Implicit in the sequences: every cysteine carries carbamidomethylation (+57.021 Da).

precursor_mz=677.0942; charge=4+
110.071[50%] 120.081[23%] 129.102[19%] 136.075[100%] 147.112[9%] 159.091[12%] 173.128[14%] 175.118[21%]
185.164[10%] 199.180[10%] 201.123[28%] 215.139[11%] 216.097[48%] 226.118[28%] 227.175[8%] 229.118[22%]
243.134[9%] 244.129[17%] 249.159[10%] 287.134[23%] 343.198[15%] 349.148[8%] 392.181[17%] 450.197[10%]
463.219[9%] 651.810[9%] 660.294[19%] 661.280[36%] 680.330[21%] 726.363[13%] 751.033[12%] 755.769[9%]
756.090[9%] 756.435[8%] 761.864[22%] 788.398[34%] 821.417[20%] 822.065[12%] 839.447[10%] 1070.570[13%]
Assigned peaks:
175.12,y1 +R
726.36,y5
839.45,y6 +L
651.81,y10^2+
680.33,y11^2+ +G
761.86,y12^2+ +Y
788.40,y19^3+
821.42,y20^3+ +V
244.13,b2 +[+43.0058]-SL
343.20,b3 +V
1070.57,b9
226.12,b2-H2O
201.12,int. LD-CO
215.14,int. IE-CO
229.12,int. LD
243.13,int. IE
463.22,int. ELYG
110.07,H immonium
136.08,Y immonium
159.09,W immonium
First choice: [+43.0058]-SLVIELDKELYGPDNHLVEWHR 35%
Measured neutral mass: 2704.348 Da

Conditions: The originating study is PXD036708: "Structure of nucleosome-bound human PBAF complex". Biological source: Homo sapiens. Conditions of this sample: strain: Expi293F; material: purified recombinant PBAF complex bound to acetylated nucleosome; treatment: DSS cross-linking with ADP-BeF3. The digest was prepared with trypsin. MS/MS on Q Exactive, fragmentation by HCD.